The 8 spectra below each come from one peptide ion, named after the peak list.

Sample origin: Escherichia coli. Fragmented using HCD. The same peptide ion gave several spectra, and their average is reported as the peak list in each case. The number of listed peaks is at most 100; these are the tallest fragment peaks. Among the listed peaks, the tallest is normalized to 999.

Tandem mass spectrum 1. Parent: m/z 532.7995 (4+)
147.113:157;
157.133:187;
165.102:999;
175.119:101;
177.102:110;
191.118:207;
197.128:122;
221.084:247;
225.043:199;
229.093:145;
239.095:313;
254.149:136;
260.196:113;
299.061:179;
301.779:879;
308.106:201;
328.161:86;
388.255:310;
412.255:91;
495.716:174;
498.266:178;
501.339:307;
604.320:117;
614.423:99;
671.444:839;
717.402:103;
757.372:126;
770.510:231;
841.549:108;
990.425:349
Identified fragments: {"147.113": "y1", "260.196": "y2", "388.255": "y4", "501.339": "y5", "614.423": "y6", "671.444": "y7", "770.510": "y8", "841.549": "y9", "157.133": "a2"}
Assignment: IAPPDEHAASAGGLAVGILGALK
Confidence: high

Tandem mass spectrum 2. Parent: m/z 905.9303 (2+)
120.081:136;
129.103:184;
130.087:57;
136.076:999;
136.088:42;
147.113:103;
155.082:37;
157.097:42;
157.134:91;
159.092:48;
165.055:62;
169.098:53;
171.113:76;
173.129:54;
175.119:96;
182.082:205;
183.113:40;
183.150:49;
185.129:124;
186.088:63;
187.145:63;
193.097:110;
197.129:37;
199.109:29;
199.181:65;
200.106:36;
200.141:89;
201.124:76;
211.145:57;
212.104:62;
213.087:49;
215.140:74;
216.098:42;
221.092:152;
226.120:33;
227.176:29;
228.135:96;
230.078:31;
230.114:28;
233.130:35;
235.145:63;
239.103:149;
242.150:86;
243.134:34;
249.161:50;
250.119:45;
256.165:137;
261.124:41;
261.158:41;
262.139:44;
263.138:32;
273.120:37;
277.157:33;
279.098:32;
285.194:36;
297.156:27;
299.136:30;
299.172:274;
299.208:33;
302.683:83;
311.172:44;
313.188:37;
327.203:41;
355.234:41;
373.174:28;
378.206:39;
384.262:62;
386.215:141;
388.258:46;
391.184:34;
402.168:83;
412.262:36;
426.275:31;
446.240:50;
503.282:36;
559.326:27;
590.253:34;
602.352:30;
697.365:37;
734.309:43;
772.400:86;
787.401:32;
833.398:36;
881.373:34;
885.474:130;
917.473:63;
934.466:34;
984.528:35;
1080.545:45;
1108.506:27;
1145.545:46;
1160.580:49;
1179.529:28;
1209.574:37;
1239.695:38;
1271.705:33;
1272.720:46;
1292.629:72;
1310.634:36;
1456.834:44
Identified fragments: {"182.082": "y1", "239.103": "y2", "402.168": "y3", "185.129": "b2", "299.172": "b3", "412.262": "b4", "559.326": "b5", "917.473": "b8", "1080.545": "b9", "1209.574": "b10", "1310.634": "b11", "221.092": "y2-H2O", "1292.629": "b11-H2O", "157.134": "a2", "384.262": "a4", "446.240": "int(ANLF)", "120.081": "immonium F", "136.076": "immonium Y"}
Assignment: IANLFDKDYETVYGY
Confidence: very high

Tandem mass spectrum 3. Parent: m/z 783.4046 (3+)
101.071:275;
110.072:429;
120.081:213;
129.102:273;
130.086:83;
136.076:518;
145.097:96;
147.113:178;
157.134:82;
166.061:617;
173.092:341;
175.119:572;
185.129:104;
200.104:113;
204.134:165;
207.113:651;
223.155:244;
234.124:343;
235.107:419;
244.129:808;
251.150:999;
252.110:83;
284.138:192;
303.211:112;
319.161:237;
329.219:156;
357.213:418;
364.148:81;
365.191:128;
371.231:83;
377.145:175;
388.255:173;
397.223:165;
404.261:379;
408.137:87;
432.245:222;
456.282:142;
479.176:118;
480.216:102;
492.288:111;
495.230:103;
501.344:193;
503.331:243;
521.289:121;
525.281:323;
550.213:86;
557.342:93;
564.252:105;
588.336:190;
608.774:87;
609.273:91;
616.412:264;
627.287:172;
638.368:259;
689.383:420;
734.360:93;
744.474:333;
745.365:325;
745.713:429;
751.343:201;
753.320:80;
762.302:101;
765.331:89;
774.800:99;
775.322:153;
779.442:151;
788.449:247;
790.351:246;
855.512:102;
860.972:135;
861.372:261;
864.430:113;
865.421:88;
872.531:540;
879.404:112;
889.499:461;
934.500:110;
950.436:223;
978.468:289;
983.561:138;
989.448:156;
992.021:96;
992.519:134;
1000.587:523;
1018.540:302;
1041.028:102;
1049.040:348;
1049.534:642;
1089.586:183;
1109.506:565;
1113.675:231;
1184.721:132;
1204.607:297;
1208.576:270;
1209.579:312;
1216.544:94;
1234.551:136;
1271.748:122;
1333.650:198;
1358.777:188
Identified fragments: {"175.119": "y1", "303.211": "y2", "404.261": "y3", "503.331": "y4", "616.412": "y5", "744.474": "y6", "872.531": "y7", "1000.587": "y8", "1113.675": "y9", "557.342": "y9(2+)", "1184.721": "y10", "1271.748": "y11", "1358.777": "y12", "779.442": "y14(2+)", "860.972": "y15(2+)", "934.500": "y16(2+)", "992.021": "y17(2+)", "1049.534": "y18(2+)", "745.713": "y19(3+)", "251.150": "b2", "855.512": "y7-NH3", "983.561": "y8-NH3", "492.288": "y8-NH3(2+)", "1041.028": "y18-NH3(2+)", "609.273": "b11-H2O(2+)", "223.155": "a2", "329.219": "int(VTK)", "101.071": "immonium Q", "110.072": "immonium H", "120.081": "immonium F", "136.076": "immonium Y", "992.519": "y17(2+) isotope"}
Assignment: IHN(+0.98)DFYAQSSALQQQLVTKR
Confidence: high
Close rivals: IHNDFYAQ(+0.98)SSALQQQLVTKR (very low)

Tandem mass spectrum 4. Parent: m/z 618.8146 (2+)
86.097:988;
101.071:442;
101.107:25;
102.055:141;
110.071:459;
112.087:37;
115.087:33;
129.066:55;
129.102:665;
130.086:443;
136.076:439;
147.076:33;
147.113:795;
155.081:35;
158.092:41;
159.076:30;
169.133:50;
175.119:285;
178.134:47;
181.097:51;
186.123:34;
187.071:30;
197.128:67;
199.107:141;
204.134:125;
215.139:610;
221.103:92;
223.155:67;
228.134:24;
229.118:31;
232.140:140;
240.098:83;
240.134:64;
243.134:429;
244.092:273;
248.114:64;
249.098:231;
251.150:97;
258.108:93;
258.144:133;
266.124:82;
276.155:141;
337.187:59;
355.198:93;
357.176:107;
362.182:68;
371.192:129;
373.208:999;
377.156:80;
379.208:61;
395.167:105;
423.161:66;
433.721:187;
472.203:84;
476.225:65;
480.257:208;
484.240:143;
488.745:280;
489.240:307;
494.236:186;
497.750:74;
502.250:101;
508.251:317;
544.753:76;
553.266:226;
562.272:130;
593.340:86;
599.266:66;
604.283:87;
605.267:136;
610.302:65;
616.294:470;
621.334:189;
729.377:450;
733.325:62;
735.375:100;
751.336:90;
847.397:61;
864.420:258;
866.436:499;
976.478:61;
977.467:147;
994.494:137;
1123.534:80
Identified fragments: {"147.113": "y1", "276.155": "y2", "373.208": "y3", "502.250": "y4", "616.294": "y5", "729.377": "y6", "866.436": "y7", "433.721": "y7(2+)", "994.494": "y8", "497.750": "y8(2+)", "1123.534": "y9", "562.272": "y9(2+)", "243.134": "b2", "371.192": "b3", "508.251": "b4", "621.334": "b5", "735.375": "b6", "864.420": "b7", "129.102": "y1-H2O", "130.086": "y1-NH3", "258.144": "y2-H2O", "355.198": "y3-H2O", "484.240": "y4-H2O", "599.266": "y5-NH3", "976.478": "y8-H2O", "977.467": "y8-NH3", "488.745": "y8-H2O(2+)", "489.240": "y8-NH3(2+)", "553.266": "y9-H2O(2+)", "847.397": "b7-NH3", "215.139": "a2", "480.257": "a4", "593.340": "a5", "610.302": "precursor-NH3(2+)", "223.155": "int(HI-CO)", "228.134": "int(IN)", "240.098": "int(EQ-H2O)", "244.092": "int(NE)", "251.150": "int(HI)", "258.108": "int(EQ)", "266.124": "int(QH)", "357.176": "int(INE)", "377.156": "int(EQH-H2O)", "379.208": "int(QHI)", "395.167": "int(EQH)", "494.236": "int(HINE)", "86.097": "immonium L/I", "101.071": "immonium Q", "101.107": "immonium K", "102.055": "immonium E", "110.071": "immonium H"}
Assignment: IEQHINEPEK
Confidence: very high

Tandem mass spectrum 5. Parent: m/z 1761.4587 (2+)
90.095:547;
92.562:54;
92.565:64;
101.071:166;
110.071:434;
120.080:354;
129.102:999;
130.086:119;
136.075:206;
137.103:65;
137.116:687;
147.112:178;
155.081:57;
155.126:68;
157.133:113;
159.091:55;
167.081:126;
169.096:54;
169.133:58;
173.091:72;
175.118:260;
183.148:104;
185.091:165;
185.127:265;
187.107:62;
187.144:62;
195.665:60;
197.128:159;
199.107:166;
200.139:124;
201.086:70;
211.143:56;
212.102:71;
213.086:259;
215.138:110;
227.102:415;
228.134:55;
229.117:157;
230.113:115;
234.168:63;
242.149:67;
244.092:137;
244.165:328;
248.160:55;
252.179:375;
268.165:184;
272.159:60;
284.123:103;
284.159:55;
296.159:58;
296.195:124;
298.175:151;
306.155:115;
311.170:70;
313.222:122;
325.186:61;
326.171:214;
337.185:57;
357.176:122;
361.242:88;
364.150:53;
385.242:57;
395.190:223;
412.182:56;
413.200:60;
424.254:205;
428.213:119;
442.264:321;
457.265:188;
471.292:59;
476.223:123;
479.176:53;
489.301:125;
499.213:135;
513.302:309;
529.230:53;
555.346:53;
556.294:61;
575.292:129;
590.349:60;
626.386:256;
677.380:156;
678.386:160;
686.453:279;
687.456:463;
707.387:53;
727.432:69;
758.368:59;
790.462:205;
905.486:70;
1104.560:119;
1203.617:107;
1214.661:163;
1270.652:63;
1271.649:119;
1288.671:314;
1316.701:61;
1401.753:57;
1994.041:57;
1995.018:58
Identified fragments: {"147.112": "y1", "248.160": "y2", "361.242": "y3", "489.301": "y4", "590.349": "y5", "677.380": "y6", "790.462": "y7", "905.486": "y8", "1288.671": "y12", "1401.753": "y13", "1994.041": "y19", "185.127": "b2", "313.222": "b3", "442.264": "b4", "513.302": "b5", "626.386": "b6", "727.432": "b7", "1104.560": "b10", "1203.617": "b11", "1316.701": "b12", "129.102": "y1-H2O", "130.086": "y1-NH3", "471.292": "y4-H2O", "1270.652": "y12-H2O", "1271.649": "y12-NH3", "296.195": "b3-NH3", "424.254": "b4-H2O", "1214.661": "b23-NH3(2+)", "157.133": "a2", "268.165": "int(VPA)", "306.155": "int(PAH)", "325.186": "int(LPN)", "364.150": "int(TFD)", "479.176": "int(TFDD)", "499.213": "int(PNTAD)", "101.071": "immonium Q", "110.071": "immonium H", "120.080": "immonium F", "1995.018": "y19 isotope"}
Assignment: IAKEALTFDDVLLVPAHSTVLPNTADLSTQLTK
Confidence: very high

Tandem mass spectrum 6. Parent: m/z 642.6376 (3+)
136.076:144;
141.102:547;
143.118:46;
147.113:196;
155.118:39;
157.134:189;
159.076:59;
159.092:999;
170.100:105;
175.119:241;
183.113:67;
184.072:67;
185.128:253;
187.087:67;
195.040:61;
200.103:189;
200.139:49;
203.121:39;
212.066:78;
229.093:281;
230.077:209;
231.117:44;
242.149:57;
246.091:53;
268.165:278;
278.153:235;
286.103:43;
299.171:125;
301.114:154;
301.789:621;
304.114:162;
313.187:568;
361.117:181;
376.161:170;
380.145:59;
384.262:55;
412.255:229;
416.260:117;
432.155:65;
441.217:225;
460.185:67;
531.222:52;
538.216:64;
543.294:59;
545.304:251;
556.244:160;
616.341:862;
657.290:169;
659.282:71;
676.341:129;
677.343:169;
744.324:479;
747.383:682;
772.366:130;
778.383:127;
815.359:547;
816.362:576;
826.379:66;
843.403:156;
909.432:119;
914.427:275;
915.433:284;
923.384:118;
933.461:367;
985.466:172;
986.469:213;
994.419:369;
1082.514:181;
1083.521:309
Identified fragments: {"147.113": "y1", "278.153": "y2", "441.217": "y3", "556.244": "y4", "657.290": "y5", "744.324": "y6", "815.359": "y7", "914.427": "y8", "985.466": "y9", "1082.514": "y10", "185.128": "b2", "313.187": "b3", "412.255": "b4", "543.294": "b5", "826.379": "b8-H2O", "157.134": "a2", "384.262": "a4", "242.149": "int(AVA)", "268.165": "int(PAV)", "286.103": "int(STD-H2O)", "299.171": "int(AQV)", "304.114": "int(STD)", "380.145": "int(TDY)", "136.076": "immonium Y", "816.362": "y7 isotope", "915.433": "y8 isotope", "986.469": "y9 isotope"}
Assignment: IAQVMN(+0.98)DAPAVASTDYMK
Confidence: very high

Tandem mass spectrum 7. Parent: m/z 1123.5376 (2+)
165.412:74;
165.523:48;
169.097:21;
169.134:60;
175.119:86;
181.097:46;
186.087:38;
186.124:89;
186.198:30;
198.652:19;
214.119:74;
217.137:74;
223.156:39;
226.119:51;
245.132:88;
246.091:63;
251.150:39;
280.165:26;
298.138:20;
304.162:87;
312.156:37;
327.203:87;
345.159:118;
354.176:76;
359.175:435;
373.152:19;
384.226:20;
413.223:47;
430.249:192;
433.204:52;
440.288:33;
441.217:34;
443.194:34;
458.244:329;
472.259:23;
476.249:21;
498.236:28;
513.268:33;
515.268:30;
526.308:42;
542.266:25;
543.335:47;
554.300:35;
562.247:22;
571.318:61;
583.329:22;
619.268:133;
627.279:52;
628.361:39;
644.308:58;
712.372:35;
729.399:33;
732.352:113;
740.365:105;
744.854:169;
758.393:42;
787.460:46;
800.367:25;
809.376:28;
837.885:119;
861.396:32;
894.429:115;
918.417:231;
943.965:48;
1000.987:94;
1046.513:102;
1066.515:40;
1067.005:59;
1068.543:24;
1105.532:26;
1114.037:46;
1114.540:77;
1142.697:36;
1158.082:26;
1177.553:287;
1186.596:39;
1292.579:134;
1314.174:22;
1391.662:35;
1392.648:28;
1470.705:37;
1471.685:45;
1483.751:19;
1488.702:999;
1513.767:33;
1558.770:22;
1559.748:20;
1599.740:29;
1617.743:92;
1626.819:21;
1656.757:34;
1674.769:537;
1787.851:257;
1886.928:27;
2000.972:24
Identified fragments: {"175.119": "y1", "304.162": "y2", "433.204": "y3", "562.247": "y4", "619.268": "y5", "732.352": "y6", "861.396": "y7", "918.417": "y8", "1046.513": "y9", "1177.553": "y10", "1292.579": "y11", "1488.702": "y13", "744.854": "y13(2+)", "1617.743": "y14", "809.376": "y14(2+)", "1674.769": "y15", "837.885": "y15(2+)", "1787.851": "y16", "894.429": "y16(2+)", "1886.928": "y17", "943.965": "y17(2+)", "1067.005": "y19(2+)", "245.132": "b2", "1471.685": "y13-NH3", "1599.740": "y14-H2O", "800.367": "y14-H2O(2+)", "1656.757": "y15-H2O", "441.217": "b4-H2O", "554.300": "b5-H2O", "740.365": "b7-H2O", "217.137": "a2", "1114.540": "precursor-H2O(2+)", "186.124": "int(KG)", "312.156": "int(PVD)", "443.194": "int(PVDM)"}
Assignment: IMN(+0.98)VLGEPVDMKGEIGEEER
Confidence: very high

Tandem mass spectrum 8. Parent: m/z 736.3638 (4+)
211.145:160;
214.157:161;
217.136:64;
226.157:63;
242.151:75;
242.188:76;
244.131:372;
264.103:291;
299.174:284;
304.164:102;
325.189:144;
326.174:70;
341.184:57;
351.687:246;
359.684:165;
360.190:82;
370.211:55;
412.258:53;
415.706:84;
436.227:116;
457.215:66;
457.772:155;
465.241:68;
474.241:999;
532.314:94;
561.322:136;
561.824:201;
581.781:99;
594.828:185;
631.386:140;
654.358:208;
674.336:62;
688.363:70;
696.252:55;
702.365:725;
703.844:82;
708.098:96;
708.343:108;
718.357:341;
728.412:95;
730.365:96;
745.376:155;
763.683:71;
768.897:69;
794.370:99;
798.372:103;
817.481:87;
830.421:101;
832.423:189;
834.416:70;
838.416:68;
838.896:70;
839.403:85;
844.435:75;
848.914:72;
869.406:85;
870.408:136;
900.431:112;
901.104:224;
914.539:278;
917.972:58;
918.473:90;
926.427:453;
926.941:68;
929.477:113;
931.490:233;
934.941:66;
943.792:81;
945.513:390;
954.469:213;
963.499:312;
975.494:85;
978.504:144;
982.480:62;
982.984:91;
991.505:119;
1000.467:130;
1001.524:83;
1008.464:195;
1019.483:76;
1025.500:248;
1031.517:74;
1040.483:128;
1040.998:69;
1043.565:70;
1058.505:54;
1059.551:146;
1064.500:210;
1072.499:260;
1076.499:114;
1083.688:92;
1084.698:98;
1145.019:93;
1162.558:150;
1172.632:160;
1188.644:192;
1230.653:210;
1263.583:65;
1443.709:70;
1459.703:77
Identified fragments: {"798.372": "y6", "869.406": "y7", "926.427": "y8", "1025.500": "y9", "1162.558": "y10", "581.781": "y10(2+)", "954.469": "y16(2+)", "1076.499": "y18(2+)", "1145.019": "y19(2+)", "763.683": "y19(3+)", "901.104": "y23(3+)", "943.792": "y24(3+)", "708.098": "y24(4+)", "242.188": "b2", "834.416": "b14(2+)", "1008.464": "y9-NH3", "839.403": "y14-H2O(2+)", "708.343": "y24(4+) isotope"}
Assignment: IKGIEIHDEPDAWYLHVGAGENWHR
Confidence: high